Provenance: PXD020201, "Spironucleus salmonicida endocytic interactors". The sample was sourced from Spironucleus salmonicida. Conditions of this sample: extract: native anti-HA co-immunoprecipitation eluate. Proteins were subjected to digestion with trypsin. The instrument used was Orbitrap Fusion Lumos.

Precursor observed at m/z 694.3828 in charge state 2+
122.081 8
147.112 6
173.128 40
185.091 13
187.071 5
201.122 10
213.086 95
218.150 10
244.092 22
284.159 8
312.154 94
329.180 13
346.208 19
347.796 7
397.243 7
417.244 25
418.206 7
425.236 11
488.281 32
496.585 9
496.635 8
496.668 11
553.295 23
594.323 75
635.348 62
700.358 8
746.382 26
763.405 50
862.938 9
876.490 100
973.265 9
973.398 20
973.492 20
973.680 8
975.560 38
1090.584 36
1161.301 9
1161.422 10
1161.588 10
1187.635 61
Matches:
1. SLPDVLQFAAQAK: 99%
Mods: none
Mass error: +0.2 ppm
Explained intensity: 82%
Bond coverage: 11 of 12
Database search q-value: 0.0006
From protein: Intraflagellar transport protein 172 (SS50377_13884, V6LNU0)
Location: 1149-1161
Protein's organism: Spironucleus salmonicida
Neutral mass: 1386.751 Da
Order not shown by the fragments: S1-L2
Peak identities: 147.112 -> y1; 173.128 -> a2; 185.091 -> int PD-CO; 201.122 -> b2; 213.086 -> int PD; 218.150 -> y2; 312.154 -> int PDV; 329.180 -> y3-NH3; 346.208 -> y3; 417.244 -> y4; 418.206 -> int QFAA; 425.236 -> int LPDV; 488.281 -> y5; 553.295 -> int PDVLQ; 594.323 -> y11^2; 635.348 -> y6; 746.382 -> y7-NH3; 763.405 -> y7; 876.490 -> y8; 975.560 -> y9; 1090.584 -> y10; 1187.635 -> y11